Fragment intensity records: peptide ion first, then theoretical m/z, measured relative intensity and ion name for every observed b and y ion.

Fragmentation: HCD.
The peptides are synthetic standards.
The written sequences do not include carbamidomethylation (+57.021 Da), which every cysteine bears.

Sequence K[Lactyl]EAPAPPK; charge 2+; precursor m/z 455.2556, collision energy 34
763.398[3] <b7>;709.388[127] <y7>;666.346[15] <b6>;580.345[280] <y6>;569.293[237] <b5>;509.308[136] <y5>;498.256[54] <b4>;412.255[69] <y4>;
401.203[298] <b3>;355.198[7] <y7^2>;341.218[999] <y3>;333.676[3] <b6^2>;330.166[233] <b2>;290.676[2] <y6^2>;285.150[8] <b5^2>;255.158[14] <y5^2>;
249.632[3] <b4^2>;244.166[328] <y2>;147.113[77] <y1>

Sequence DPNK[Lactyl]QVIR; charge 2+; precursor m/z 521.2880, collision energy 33
829.489[350] <y6>;715.446[491] <y5>;655.305[31] <b5>;527.246[97] <b4>;515.330[708] <y4>;463.775[129] <y7^2>;387.271[473] <y3>;358.227[33] <y5^2>;
327.130[118] <b3>;288.203[530] <y2>;213.087[273] <b2>;175.119[999] <y1>

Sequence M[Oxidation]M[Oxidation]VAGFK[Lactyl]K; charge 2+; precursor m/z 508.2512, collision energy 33
721.424[722] <y6>;622.356[999] <y5>;551.319[438] <y4>;494.297[116] <y3>;394.146[160] <b3>;347.229[369] <y2>;295.078[502] <b2>;147.113[604] <y1>

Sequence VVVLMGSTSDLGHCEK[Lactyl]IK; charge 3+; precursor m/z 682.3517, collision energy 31
1503.711[13] <y13>;1102.581[4] <b11>;1056.551[1] <y8>;989.497[2] <b10>;943.467[130] <y7>;817.879[2] <y14^2>;752.359[117] <y13^2>;723.848[15] <y12^2>;
680.332[2] <y11^2>;648.834[4] <b13^2>;589.356[57] <y4>;542.337[11] <b5>;472.237[33] <y7^2>;460.313[45] <y3>;411.297[91] <b4>;298.213[426] <b3>;
260.197[99] <y2>;199.144[999] <b2>;147.113[240] <y1>

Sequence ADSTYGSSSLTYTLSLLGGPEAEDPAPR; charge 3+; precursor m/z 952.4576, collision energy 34
1208.591[261] <y12>;1095.506[503] <y11>;1038.485[223] <y10>;755.368[162] <y7>;595.236[999] <b6>;555.289[175] <y5>;440.262[663] <y4>;278.148[722] <y5^2>;
274.103[187] <b3>;175.119[682] <y1>

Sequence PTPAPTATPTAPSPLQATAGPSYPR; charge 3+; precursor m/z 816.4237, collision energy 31
1512.781[18] <y15>;1441.743[21] <y14>;1344.691[45] <y13>;1257.659[144] <y12>;1190.605[203] <b13>;1175.605[30] <y24^2>;1160.606[107] <y11>;1047.522[415] <y10>;
1006.520[431] <b11>;992.510[206] <y20^2>;935.483[31] <b10>;919.463[702] <y9>;855.944[64] <y17^2>;848.426[641] <y8>;756.894[92] <y15^2>;747.378[730] <y7>;
737.383[783] <b8>;721.375[111] <y14^2>;676.341[999] <y6>;636.335[480] <b7>;629.333[157] <y12^2>;619.320[735] <y5>;565.298[225] <b6>;524.265[95] <y10^2>;
522.267[47] <y4>;435.235[39] <y3>;367.198[364] <b4>;338.674[48] <y6^2>;310.164[46] <y5^2>;296.160[102] <b3>;272.172[489] <y2>;199.108[320] <b2>;
175.119[926] <y1>

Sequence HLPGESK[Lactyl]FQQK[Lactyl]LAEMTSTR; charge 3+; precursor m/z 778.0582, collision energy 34
1236.625[153] <y10>;1224.601[180] <b10>;1108.567[271] <y9>;908.451[516] <y8>;821.415[119] <b7>;795.367[467] <y7>;769.404[153] <b12^2>;724.329[330] <y6>;
712.862[137] <b11^2>;595.287[222] <y5>;464.246[122] <y4>;251.150[490] <b2>;175.119[999] <y1>

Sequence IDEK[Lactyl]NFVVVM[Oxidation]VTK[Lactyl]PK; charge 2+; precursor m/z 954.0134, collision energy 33
1349.750[461] <y11>;1263.629[81] <b10>;1235.707[325] <y10>;1088.638[827] <y9>;1017.525[156] <b8>;989.570[999] <y8>;918.457[93] <b7>;890.502[753] <y7>;
819.388[235] <b6>;791.433[298] <y6>;672.320[141] <b5>;644.398[170] <y5>;558.277[353] <b4>;545.329[367] <y4>;444.282[524] <y3>;358.161[204] <b3>;
244.166[837] <y2>;229.118[416] <b2>;147.113[391] <y1>

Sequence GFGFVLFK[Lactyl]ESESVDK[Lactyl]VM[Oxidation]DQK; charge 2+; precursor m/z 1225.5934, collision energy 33
1829.847[315] <y14>;1682.779[288] <y13>;1353.620[350] <y11>;1137.546[487] <y9>;951.445[560] <y7>;836.418[342] <y6>;636.302[484] <y5>;537.234[999] <y4>;
508.255[492] <b5>;409.187[732] <b4>;390.198[213] <y3>;275.171[408] <y2>;262.119[979] <b3>;205.097[662] <b2>;147.113[367] <y1>

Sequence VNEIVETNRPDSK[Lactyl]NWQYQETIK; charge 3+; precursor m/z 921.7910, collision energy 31
1978.962[1] <y15>;1668.819[3] <b14>;1611.765[2] <y12>;1554.776[4] <b13>;1496.738[53] <y11>;1409.706[3] <y10>;1354.660[5] <b12>;1332.649[55] <y21^2>;
1275.627[122] <y20^2>;1267.628[47] <b11>;1252.588[3] <b20^2>;1211.106[195] <y19^2>;1209.590[45] <y9>;1154.564[639] <y18^2>;1137.543[12] <b18^2>;1105.030[383] <y17^2>;
1095.547[67] <y8>;1073.514[15] <b17^2>;1055.548[43] <b9>;1040.508[183] <y16^2>;991.982[2] <b16^2>;989.984[71] <y15^2>;932.963[47] <y14^2>;909.468[89] <y7>;
899.447[10] <b8>;854.912[26] <y13^2>;806.386[8] <y12^2>;785.404[3] <b7>;781.409[127] <y6>;777.892[1] <b13^2>;748.873[3] <y11^2>;684.356[10] <b6>;
677.833[2] <b12^2>;618.346[80] <y5>;605.299[4] <y9^2>;555.314[52] <b5>;490.287[81] <y4>;456.245[244] <b4>;361.245[125] <y3>;343.161[999] <b3>;
260.197[78] <y2>;214.119[659] <b2>;147.113[130] <y1>

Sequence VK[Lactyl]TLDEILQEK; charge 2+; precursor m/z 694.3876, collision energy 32
1288.699[166] <y10>;1088.583[599] <y9>;987.536[420] <y8>;874.452[292] <y7>;871.477[163] <b7>;759.425[72] <y6>;644.853[261] <y10^2>;517.298[255] <y4>;
514.324[17] <b4>;494.271[22] <y8^2>;437.729[76] <y7^2>;404.214[200] <y3>;401.239[325] <b3>;300.192[644] <b2>;276.155[242] <y2>;147.113[999] <y1>

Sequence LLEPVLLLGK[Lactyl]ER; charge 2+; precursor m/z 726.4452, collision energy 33
1225.715[208] <y10>;1096.672[999] <y9>;999.620[141] <y8>;900.551[471] <y7>;787.467[466] <y6>;674.383[476] <y5>;665.423[31] <b6>;613.361[25] <y10^2>;
561.299[420] <y4>;552.339[28] <b5>;548.840[87] <y9^2>;504.278[32] <y3>;356.218[63] <b3>;304.162[23] <y2>;227.175[448] <b2>;175.119[137] <y1>

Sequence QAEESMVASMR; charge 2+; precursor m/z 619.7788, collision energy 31
1110.492[167] <y10>;1039.455[634] <y9>;910.412[485] <y8>;781.370[999] <y7>;694.337[456] <y6>;563.297[584] <y5>;464.229[823] <y4>;458.188[34] <b4>;
393.191[405] <y3>;347.672[40] <y6^2>;329.146[125] <b3>;306.159[85] <y2>;282.152[15] <y5^2>;200.103[272] <b2>;175.119[460] <y1>

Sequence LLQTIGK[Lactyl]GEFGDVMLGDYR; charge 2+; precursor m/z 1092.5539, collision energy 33
1829.874[94] <y16>;1728.826[132] <y15>;1615.742[753] <y14>;1558.721[169] <y13>;1358.604[664] <y12>;1301.583[130] <y11>;1172.541[320] <y10>;1025.472[262] <y9>;
968.451[58] <y8>;853.424[352] <y7>;754.355[157] <y6>;623.315[118] <y5>;510.231[119] <y4>;456.282[154] <b4>;453.209[24] <y3>;355.234[105] <b3>;
338.182[999] <y2>;227.175[137] <b2>;175.119[220] <y1>